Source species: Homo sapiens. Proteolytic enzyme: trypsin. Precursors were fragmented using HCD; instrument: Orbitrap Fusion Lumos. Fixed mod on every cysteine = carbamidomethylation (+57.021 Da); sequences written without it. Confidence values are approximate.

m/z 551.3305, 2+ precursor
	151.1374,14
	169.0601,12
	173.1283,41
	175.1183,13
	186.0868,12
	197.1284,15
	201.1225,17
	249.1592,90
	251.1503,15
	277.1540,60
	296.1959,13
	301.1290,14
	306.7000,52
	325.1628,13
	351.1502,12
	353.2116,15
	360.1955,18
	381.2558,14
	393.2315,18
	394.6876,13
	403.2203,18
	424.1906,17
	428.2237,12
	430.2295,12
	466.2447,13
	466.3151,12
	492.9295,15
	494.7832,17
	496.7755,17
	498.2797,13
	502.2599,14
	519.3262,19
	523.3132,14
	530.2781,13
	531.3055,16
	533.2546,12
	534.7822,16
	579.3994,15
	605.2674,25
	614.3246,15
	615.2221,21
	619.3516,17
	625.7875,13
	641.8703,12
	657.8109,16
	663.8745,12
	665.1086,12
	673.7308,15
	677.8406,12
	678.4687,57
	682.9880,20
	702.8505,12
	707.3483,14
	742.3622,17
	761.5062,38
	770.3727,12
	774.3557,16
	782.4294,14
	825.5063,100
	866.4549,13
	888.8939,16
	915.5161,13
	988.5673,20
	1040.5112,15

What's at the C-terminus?
K, lysine.

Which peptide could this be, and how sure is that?
LYM[+15.9949]VLITTK[+4.0251]
Confidence in the match: confident, 99%

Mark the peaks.
y_1 = 151.1374, a_2 = 249.1592, b_2 = 277.1540, int. M[+15.9949]VL = 360.1955, b_3 = 424.1906, y_4 = 466.3151, y_8^2+ = 494.7832, parent-64^2+ = 519.3262, y_5 = 579.3994, y_6 = 678.4687, y_7-64 = 761.5062, y_7 = 825.5063, y_8 = 988.5673

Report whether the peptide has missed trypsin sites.
Zero missed sites.

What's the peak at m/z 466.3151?
The peak at m/z 466.3151 is assigned to y_4, which represents the last 4 residues (ITTK), charge 1+.